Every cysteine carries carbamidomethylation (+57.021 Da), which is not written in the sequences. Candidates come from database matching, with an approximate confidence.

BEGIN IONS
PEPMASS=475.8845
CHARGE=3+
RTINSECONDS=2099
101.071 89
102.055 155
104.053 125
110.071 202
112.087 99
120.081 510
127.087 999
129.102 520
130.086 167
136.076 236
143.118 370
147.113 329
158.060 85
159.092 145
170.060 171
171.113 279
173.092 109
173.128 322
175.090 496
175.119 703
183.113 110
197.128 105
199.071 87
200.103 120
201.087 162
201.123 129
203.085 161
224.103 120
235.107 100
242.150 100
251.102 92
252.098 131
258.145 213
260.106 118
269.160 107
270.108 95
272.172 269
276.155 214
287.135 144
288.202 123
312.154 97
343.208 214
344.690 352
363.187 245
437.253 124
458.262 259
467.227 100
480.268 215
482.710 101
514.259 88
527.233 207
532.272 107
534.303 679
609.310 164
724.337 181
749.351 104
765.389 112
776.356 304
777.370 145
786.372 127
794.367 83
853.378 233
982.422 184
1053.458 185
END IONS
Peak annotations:
175.119 → y1+ +R
272.172 → y2+ +P
343.208 → y3+ +A
480.268 → y4+ +H
609.310 → y5+ +E
724.337 → y6+ +D
853.378 → y7+ +E
982.422 → y8+ +E
1053.458 → y9+ +A
527.233 → y9++
203.085 → b2+ +AM
260.106 → b3+ +G
482.710 → y8-H2O++
175.090 → a2+
242.150 → int GLA
102.055 → imm(E)
104.053 → imm(M)
110.071 → imm(H)
112.087 → imm(R-NH3)
Peptide: AMGLAEEDEHAPR
ID confidence: 0.99
Modifications: none | Calculated mass: 1424.6354 Da | Precursor error: -2.6 ppm | Protein: DNA-binding protein RFX5 (RFX5, P48382) | Residues: 248-260 | Species: Homo sapiens | Precursor neutral mass: 1424.632 Da

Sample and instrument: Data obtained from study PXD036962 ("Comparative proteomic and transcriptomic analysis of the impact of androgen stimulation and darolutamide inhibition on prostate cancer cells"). Organism: Homo sapiens. Androgen-sensitive VCaP prostate cancer cells were stimulated with the synthetic androgen R1881 and treated with the AR antagonist darolutamide, and profiled by label-free proteomics at two time points. The study compares protein responses with transcript responses to androgen stimulation and AR inhibition. Experimental condition: strain: VCaP; material: prostate cancer cell line. Peptides were produced with trypsin as the protease. Spectra were recorded on Q Exactive Plus using HCD fragmentation.